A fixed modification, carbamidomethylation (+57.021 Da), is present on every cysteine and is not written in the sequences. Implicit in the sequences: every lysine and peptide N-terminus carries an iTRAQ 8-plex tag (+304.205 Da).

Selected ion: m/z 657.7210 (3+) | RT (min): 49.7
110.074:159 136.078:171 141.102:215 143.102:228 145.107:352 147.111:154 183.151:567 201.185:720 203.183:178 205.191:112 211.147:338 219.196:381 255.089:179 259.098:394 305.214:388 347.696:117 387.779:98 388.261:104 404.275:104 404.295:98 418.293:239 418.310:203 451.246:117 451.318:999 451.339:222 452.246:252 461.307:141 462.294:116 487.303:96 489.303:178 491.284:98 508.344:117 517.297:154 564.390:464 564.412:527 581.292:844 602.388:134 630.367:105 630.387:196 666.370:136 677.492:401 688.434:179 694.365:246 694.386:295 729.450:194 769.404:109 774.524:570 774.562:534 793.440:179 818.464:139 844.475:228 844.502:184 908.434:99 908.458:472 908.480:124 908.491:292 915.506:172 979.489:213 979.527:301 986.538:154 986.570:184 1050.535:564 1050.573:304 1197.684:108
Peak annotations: 451.318 is y1, 564.412 is y2, 677.492 is y3, 774.524 is y4, 387.779 is y4^2, 461.307 is y5^2, 452.246 is b1, 581.292 is b2, 694.365 is b3, 793.440 is b4, 908.480 is b5, 979.489 is b6, 1050.535 is b7, 630.387 is y9-H2O^2, 844.475 is b5-CH4SO, 915.506 is b6-CH4SO, 986.538 is b7-CH4SO, 666.370 is a3, 305.214 is intact tag
Putative peptide: M(ox)ELVDAAFPLLK, very strong
Modified residues: oxidation on M1
Precursor error: +2.0 ppm
Neutral mass: 1970.141 Da

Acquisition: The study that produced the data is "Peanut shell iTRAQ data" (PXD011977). Species of origin: Arachis hypogaea. Proteomic identification and quantitation of peanut shells under different treatment conditions. Samples were iTRAQ-labelled, pooled into two multiplexed sets, and each set was separated into high-pH reversed-phase fractions analysed by LC-MS/MS. Recorded for this sample: run type: fraction series; material: shell; extract: high-pH reversed-phase peptide fraction; itraq channels: mixed treatment conditions. The protein sample was treated with trypsin for digestion. MS used: TripleTOF 5600.